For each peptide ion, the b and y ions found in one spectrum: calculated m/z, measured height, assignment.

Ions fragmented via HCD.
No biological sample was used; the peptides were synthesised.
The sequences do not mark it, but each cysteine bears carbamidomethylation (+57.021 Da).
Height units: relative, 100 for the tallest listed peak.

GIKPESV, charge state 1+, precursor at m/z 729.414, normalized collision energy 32
205.118 5 y2+
299.208 3 b3+
334.161 4 y3+
396.261 5 b4+
431.214 100 y4+
525.303 6 b5+
559.309 23 y5+
612.335 4 b6+

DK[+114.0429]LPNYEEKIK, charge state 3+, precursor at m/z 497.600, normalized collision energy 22
147.113 10 y1+
259.171 2 y4++
260.197 3 y2+
323.692 4 y5++
341.680 5 b5++
358.172 23 b2+
388.292 4 y3+
405.224 17 y6++
423.211 4 b6++
462.245 2 y7++
471.256 42 b3+
487.733 3 b7++
510.772 91 y8++
517.334 27 y4+
567.314 100 y9++
568.309 15 b4+
616.301 2 b9++
646.377 33 y5+
672.843 10 b10++
682.352 27 b5+
688.383 4 y10++
809.440 20 y6+
845.415 7 b6+
923.483 5 y7+
974.458 2 b7+
1020.536 7 y8+
1103.500 2 b8+

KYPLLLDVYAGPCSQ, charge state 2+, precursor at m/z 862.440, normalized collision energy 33
147.076 100 y1+
234.108 54 y2+
292.166 17 b2+
394.139 14 y3+
491.192 80 y4+
502.302 5 b4+
548.213 67 y5+
615.386 12 b5+
619.250 21 y6+
728.471 13 b6+
782.314 15 y7+
843.497 15 b7+
942.566 22 b8+
1105.629 13 b9+
1176.666 16 b10+
1233.688 18 b11+

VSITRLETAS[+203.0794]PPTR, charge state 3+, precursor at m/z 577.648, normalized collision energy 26
175.119 17 y1+
187.108 39 b2+
235.640 31 y4++
373.219 8 y3+
470.272 82 y4+
486.280 20 b9++
716.376 46 y11++
772.918 100 y12++
799.467 28 b7+
816.434 95 y13++
900.515 17 b8+
971.552 32 b9+

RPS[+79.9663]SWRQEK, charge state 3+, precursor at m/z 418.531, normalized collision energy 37
147.113 19 y1+
254.161 100 b2+
404.214 2 y3+
417.217 2 y6++
560.315 8 y4+
833.426 3 y6+

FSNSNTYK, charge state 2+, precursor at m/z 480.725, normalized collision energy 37
147.113 100 y1+
235.108 37 b2+
310.176 91 y2+
411.224 70 y3+
525.267 12 y4+
612.299 33 y5+
726.342 54 y6+
813.374 92 y7+

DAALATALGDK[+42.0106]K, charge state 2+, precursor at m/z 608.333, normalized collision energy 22
147.113 4 y1+
187.071 18 b2+
258.108 68 b3+
317.218 9 y2+
371.193 47 b4+
432.245 11 y3+
442.230 41 b5+
479.782 13 y9++
489.267 58 y4+
515.301 18 y10++
543.277 14 b6+
602.351 44 y5+
614.314 16 b7+
673.388 32 y6+
727.398 27 b8+
774.436 82 y7+
784.420 6 b9+
845.473 100 y8+
958.557 28 y9+
1029.594 8 y10+
1069.552 2 b11+

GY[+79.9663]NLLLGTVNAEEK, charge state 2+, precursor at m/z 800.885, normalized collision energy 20
147.113 3 y1+
276.155 4 y2+
301.058 3 b2+
405.198 3 y3+
415.101 15 b3+
476.235 4 y4+
528.185 33 b4+
590.278 11 y5+
641.269 45 b5+
689.346 8 y6+
754.354 52 b6+
790.394 11 y7+
811.375 6 b7+
847.416 100 y8+
912.423 3 b8+
960.500 65 y9+
1011.491 2 b9+
1073.584 30 y10+
1125.534 2 b10+
1186.668 3 y11+
1196.571 2 b11+
1300.711 2 y12+
1325.614 3 b12+
1454.656 2 b13+

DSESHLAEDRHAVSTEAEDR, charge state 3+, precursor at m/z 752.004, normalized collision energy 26
175.119 29 y1+
290.146 31 y2+
490.226 10 y4+
556.200 31 b5+
557.760 5 y10++
570.749 12 b10++
619.268 2 y5+
635.810 43 y11++
639.279 21 b11++
669.284 36 b6+
674.797 45 b12++
693.324 43 y12++
720.316 10 y6+
724.332 40 b13++
740.321 29 b7+
757.845 21 y13++
767.848 5 b14++
793.364 100 y14++
807.348 33 y7+
849.906 69 y15++
869.364 14 b8+
882.893 10 b16++
906.416 19 y8+
918.435 33 y16++
961.951 24 y17++
977.453 12 y9+
982.933 36 b18++
984.391 17 b9+
1040.446 40 b19++

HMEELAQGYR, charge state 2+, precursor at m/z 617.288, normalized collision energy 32
175.119 26 y1+
269.107 100 b2+
395.204 15 y3+
398.149 5 b3+
523.262 9 y4+
527.192 9 b4+
594.299 13 y5+
640.276 6 b5+
707.383 18 y6+
836.426 19 y7+
965.469 55 y8+
1096.509 14 y9+

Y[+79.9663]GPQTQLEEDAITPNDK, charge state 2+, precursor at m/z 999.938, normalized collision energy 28
147.113 3 y1+
262.140 3 y2+
376.183 3 y3+
473.235 100 y4+
526.170 13 b4+
574.283 67 y5+
687.367 4 y6+
755.276 10 b6+
758.404 11 y7+
849.913 27 y15++
868.360 10 b7+
873.431 8 y8+
1002.474 16 y9+
1131.516 25 y10+
1241.472 4 b10+
1244.600 28 y11+
1372.659 11 y12+
1425.593 4 b12+
1473.707 20 y13+

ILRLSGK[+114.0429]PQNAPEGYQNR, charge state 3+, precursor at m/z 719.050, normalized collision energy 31
175.119 1 y1+
227.175 1 b2+
289.162 2 y2+
383.277 4 b3+
417.220 2 y3+
432.204 19 y7++
441.780 5 b7++
467.723 2 y8++
490.306 2 b8++
496.361 3 b4+
554.335 7 b9++
580.284 1 y4+
583.393 5 b5+
611.357 4 b10++
637.305 27 y5+
640.414 5 b6+
646.875 21 b11++
766.348 9 y6+
830.395 1 y14++
863.401 100 y7+
882.552 35 b7+
934.438 16 y8+
964.988 1 y16++
1021.530 1 y17++
1048.481 18 y9+
1107.663 2 b9+
1176.539 2 y10+
1221.706 2 b10+
1273.592 5 y11+
1292.743 4 b11+

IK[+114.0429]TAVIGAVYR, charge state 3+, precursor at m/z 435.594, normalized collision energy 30
175.119 8 y1+
219.129 2 y3++
338.182 14 y2+
339.700 1 y6++
356.229 4 b2+
437.251 20 y3+
457.277 2 b3+
508.288 14 y4+
528.314 10 b4+
565.309 100 y5+
627.382 39 b5+
678.393 13 y6+
740.466 1 b6+
797.488 3 b7+